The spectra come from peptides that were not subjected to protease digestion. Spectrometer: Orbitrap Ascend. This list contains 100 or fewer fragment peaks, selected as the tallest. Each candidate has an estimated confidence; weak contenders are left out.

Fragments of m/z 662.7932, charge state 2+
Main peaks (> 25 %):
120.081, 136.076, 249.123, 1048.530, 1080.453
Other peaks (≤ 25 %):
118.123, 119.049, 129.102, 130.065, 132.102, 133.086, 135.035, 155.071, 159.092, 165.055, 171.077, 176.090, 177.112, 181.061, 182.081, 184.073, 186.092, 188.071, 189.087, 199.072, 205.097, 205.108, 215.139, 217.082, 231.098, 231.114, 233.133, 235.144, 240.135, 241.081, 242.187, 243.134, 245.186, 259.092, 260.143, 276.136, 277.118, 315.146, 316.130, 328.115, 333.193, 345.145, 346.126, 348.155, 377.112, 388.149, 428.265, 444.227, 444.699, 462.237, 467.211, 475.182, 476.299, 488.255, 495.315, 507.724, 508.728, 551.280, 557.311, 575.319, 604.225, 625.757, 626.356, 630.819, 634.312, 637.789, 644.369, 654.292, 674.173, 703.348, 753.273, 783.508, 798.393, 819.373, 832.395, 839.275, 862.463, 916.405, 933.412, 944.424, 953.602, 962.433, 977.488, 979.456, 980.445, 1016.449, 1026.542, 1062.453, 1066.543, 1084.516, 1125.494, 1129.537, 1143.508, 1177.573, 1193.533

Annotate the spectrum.
imm(F)	120.081
imm(Y)	136.076
y1	182.081
a2	189.087
b2-H2O	199.072
b2	217.082
b3-H2O	328.115
y2	345.145
b3	346.126
b4-H2O	475.182
int. EMKV	488.255
b5-H2O	604.225
y5	703.348
b6	753.273
y6	832.395
b8-H2O	962.433
y7	979.456
b8	980.445
b9-H2O	1125.494
b9	1143.508

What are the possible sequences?
ESEFEMKVYY (near certain)
Probable second peptide in the scan: FEADSTVIEKW, charge 2, m/z 662.82; its peaks: y1 205.097, b2 277.118, y2 333.193, b3 348.155, y3 462.237, y4 575.319, y7 862.463, y9 1048.530, y10 1177.573